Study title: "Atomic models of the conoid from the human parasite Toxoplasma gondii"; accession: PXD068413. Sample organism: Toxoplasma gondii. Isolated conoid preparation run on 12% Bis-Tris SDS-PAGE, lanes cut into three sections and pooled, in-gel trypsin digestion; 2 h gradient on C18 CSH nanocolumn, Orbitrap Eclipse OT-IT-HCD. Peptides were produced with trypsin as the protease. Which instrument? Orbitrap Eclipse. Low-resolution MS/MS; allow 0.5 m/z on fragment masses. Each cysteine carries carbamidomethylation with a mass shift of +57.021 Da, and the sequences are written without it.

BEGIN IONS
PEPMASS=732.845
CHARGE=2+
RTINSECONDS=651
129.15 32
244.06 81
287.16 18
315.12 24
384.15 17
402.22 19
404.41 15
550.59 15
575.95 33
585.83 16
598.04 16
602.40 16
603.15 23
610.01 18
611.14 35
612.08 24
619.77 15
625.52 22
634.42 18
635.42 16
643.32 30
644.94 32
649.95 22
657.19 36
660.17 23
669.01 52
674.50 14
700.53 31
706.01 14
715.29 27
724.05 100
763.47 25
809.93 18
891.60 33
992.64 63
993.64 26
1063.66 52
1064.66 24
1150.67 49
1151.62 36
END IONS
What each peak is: {"b2+": 129.15, "b3+": 244.06, "a4+": 287.16, "b4+": 315.12, "b5-H2O+": 384.15, "b5+": 402.22, "y3+": 404.41, "y10++": 575.95, "y11-H2O++": 602.40, "y5+": 634.42, "b13++ or y12-H2O++": 660.17, "y12++": 669.01, "a8+": 674.50, "precursor-H2O++": 724.05, "y6+": 763.47, "y7+": 891.60, "y8+": 992.64, "y8+ isotope": 993.64, "y9+": 1063.66, "y9+ isotope": 1064.66, "y10+": 1150.67, "y10+ isotope": 1151.62}
Best match: GADASATQETEKEK
Conf.: 0.99
Next best: nothing close
Explained intensity: 65%
Bonds covered: 9 of 13
Protein: Uncharacterized protein (TGME49_295080, A0A125YZ30)
Neutral mass: 1463.675 Da
Order not fixed by the main ion series: G1-A2, T10-E11, K12-K14